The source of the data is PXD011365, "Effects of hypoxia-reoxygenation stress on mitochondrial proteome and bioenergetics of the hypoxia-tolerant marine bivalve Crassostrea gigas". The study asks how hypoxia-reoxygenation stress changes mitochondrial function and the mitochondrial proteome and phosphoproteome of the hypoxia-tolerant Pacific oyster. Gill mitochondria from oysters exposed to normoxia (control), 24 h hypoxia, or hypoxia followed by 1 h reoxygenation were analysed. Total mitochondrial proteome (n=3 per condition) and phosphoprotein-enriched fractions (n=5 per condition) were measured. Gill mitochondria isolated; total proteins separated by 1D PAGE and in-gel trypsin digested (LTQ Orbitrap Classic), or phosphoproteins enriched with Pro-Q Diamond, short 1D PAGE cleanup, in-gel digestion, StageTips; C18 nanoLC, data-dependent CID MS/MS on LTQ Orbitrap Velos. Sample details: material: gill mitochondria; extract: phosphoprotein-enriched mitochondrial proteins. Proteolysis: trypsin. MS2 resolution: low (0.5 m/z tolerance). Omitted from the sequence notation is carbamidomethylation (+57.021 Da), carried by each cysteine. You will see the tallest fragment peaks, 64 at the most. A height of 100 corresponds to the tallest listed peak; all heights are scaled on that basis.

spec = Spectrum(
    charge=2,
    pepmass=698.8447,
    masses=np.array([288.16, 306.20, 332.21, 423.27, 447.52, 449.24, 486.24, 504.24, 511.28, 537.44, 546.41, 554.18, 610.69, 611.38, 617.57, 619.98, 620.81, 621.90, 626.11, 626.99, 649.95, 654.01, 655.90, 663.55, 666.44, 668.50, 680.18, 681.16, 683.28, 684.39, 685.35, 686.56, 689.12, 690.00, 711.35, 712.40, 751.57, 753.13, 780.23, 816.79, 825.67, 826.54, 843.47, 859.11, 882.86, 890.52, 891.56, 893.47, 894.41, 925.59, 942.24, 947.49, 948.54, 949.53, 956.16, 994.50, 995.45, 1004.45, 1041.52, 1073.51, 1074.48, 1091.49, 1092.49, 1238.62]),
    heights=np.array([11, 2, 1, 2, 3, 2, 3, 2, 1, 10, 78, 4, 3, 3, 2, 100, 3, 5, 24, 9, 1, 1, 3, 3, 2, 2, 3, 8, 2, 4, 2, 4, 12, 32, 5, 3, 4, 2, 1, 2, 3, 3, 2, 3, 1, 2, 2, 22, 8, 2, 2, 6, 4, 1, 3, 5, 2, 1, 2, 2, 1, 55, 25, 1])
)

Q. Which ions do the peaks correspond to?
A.
| m/z | ion |
|---|---|
| 423.27 | y3 +FEK |
| 554.18 | y4 +M |
| 683.28 | y5 +E |
| 893.47 | y7 +PL |
| 994.50 | y8 +T |
| 1091.49 | y9 +P |
| 546.41 | y9++ |
| 619.98 | y10++ +F |
| 663.55 | y11++ +S |
| 843.47 | b8 |
| 537.44 | y9-H2O++ |
| 288.16 | b3-H2O |
| 486.24 | b5-H2O |
| 690.00 | precursor-H2O++ |
| 894.41 | y7 13C |
| 995.45 | y8 13C |
| 1092.49 | y9 13C |

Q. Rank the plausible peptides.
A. ASFPTPLEMFEK (0.99)

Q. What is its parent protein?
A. Uncharacterized protein (A0A8W8IC03), residues 44 to 55 (not unique: other genes encoding it, 1).

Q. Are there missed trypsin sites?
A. There are none.